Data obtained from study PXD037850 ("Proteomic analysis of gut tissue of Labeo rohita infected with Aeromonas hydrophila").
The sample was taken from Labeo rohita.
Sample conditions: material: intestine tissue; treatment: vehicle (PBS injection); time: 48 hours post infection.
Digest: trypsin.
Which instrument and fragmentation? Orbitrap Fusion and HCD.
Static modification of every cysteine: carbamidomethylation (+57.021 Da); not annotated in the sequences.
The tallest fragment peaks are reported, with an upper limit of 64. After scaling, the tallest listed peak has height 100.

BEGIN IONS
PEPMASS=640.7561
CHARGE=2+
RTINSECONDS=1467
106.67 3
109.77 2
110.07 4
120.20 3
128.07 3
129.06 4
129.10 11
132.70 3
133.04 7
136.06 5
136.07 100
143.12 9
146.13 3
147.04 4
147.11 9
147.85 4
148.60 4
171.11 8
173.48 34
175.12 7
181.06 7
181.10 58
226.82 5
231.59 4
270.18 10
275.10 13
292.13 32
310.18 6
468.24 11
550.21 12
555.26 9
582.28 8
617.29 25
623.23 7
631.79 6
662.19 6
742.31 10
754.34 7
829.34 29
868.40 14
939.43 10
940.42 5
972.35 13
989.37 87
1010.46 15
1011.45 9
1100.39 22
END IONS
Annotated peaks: 147.11 y1 +K, 310.18 y2 +Y, 468.24 y4 +TG, 582.28 y5 +N, 742.31 y6 +C, 829.34 y7 +S, 989.37 y8 +C, 292.13 b2 +YQ, 129.10 y1-H2O, 972.35 y8-NH3, 1100.39 y9-NH3, 550.21 y9-H2O++, 275.10 b2-NH3, 133.04 imm. C(cam), 136.07 imm. Y
Proposed peptides:
#1 YQCSCNTGYK - 99%
Molecular formula: C52H77N15O19S2
Monoisotopic mass: 1279.4962 Da
Error: +1.2 ppm
Backbone bonds with an ion: 7 of 9
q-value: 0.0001
From protein: Fibrillin-1 (ROHU_027527, A0A498M6Z5)
Position in protein: 1109-1118
Observed mass: 1279.498 Da